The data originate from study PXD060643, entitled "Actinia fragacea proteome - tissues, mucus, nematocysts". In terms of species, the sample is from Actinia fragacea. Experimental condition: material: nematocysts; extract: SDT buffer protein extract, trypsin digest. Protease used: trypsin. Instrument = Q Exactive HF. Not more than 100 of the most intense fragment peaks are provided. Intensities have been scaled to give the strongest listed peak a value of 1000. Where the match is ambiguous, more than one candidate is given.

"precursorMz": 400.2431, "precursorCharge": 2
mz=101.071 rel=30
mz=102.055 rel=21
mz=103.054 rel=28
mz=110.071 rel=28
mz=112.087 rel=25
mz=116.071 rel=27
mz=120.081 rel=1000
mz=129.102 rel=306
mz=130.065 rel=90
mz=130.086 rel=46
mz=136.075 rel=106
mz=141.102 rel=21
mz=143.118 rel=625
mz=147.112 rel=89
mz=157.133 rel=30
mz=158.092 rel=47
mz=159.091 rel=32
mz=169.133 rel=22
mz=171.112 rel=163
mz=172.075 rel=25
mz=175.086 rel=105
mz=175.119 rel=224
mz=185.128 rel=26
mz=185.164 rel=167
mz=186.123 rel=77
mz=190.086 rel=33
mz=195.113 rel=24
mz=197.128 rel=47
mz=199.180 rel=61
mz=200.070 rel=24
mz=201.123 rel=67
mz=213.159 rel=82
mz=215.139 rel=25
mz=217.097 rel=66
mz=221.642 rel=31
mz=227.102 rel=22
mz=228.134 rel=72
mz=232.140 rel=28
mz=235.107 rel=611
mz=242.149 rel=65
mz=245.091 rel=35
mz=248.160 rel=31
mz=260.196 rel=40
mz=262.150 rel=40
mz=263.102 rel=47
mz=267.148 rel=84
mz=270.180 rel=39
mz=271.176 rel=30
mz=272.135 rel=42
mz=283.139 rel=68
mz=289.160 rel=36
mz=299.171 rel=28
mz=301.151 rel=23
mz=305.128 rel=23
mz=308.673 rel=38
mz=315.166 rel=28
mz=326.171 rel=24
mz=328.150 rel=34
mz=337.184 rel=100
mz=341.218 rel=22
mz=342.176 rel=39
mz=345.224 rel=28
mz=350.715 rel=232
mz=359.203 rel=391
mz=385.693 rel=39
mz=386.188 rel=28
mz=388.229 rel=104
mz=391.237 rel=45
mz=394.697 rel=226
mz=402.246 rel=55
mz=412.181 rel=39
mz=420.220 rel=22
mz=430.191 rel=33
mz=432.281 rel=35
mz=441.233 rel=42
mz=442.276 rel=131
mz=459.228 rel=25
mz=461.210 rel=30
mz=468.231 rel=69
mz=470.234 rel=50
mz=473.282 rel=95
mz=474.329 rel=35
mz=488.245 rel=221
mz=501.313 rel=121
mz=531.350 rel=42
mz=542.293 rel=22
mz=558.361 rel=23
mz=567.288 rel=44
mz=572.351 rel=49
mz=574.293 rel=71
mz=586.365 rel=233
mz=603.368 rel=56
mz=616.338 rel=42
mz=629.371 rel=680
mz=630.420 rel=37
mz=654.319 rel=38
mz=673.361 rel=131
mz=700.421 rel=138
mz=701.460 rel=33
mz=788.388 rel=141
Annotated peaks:
| m/z | ion |
|---|---|
| 175.119 | y1 +R |
| 289.160 | y2 +N |
| 388.229 | y3 +V |
| 501.313 | y4 +L |
| 572.351 | y5 +A |
| 629.371 | y6 +G |
| 171.112 | b2 +GI |
| 228.134 | b3 +G |
| 299.171 | b4 +A |
| 158.092 | y1-NH3 |
| 272.135 | y2-NH3 |
| 143.118 | a2 |
| 271.176 | a4 |
| 391.237 | parent-H2O²⁺ |
| 242.149 | int IGA |
| 341.218 | int GALV |
| 112.087 | imm. R-NH3 |
Sequences that fit:
  GIGALVNR (confident)
Modified residues: none; Theoretical neutral mass: 798.4712 Da; Precursor error: +0.6 ppm; Cleavages seen: 6 of 7; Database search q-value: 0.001; From protein: Lipoxygenase homology domain-containing protein 1-like (LOC116308302, A0A6P8J4E4); Position in protein: 2213-2220; Order not shown by the fragments: G1-I2